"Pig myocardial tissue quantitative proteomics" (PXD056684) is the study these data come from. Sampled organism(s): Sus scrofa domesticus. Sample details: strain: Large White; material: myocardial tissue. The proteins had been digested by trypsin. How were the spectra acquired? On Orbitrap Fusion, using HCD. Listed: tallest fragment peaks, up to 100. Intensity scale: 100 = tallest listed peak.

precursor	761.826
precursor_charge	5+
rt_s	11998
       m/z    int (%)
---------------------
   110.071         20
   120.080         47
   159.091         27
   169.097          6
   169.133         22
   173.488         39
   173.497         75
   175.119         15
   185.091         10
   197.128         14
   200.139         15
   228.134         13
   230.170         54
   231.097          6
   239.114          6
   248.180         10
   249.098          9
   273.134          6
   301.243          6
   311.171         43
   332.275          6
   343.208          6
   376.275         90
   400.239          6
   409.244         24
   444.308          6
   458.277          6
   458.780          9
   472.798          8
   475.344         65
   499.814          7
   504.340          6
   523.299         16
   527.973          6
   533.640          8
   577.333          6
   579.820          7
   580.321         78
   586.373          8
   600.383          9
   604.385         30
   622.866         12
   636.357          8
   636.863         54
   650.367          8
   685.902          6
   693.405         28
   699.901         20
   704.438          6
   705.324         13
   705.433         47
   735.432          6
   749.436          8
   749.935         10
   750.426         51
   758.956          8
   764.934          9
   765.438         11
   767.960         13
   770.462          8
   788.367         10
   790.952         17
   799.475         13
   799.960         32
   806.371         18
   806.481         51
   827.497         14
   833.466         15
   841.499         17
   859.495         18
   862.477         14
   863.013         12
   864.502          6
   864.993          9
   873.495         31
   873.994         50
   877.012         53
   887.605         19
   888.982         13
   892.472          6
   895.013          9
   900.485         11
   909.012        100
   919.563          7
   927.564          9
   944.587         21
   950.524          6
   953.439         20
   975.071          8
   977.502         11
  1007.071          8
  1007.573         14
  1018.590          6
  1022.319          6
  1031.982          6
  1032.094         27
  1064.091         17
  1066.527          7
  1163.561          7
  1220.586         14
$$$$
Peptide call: [TMT6plex]-K[TMT6plex]DDVENILNWNVLQHENIEVPFK[TMT6plex]PAR (99%)
PTMs: a TMT 6/10/11-plex tag on the N-terminus, a TMT 6/10/11-plex tag on K1 and a TMT 6/10/11-plex tag on K23; Chemical formula: C164[13C]12H277N42[15N]3O48; Calculated monoisotopic mass: 3804.0931 Da; Matched intensity: 29%; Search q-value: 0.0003; From protein: Cytoplasmic aconitate hydratase (ACO1, A0A0B8RTY4); Residues: 57-82; Protein's organism: Sus scrofa
Interpreted peaks:
110.071,Imm-H
120.080,Imm-F
159.091,Imm-W
175.119,y1
230.170,whole tag
343.208,y3
400.239,b3-H2O^2
409.244,b3^2
458.780,b4^2
472.798,y6^2
523.299,b5^2
580.321,b6^2
636.357,y14^3
636.863,b7^2
693.405,b8^2
750.426,b9^2
764.934,y11^2
765.438,y11^2+i
799.475,b3-H2O
833.466,y12^2
888.982,y13-NH3^2
900.485,b11^2
927.564,y6-NH3
944.587,y6
Likely also present: [TMT6plex]-VETGILRPGM[Oxidation]VVTFAPVNITTEVK[TMT6plex], 4+, precursor 762.19. Ions: y1 376.275, y2 475.344, y3 604.385, y4 705.433, y5 806.481, y6 919.563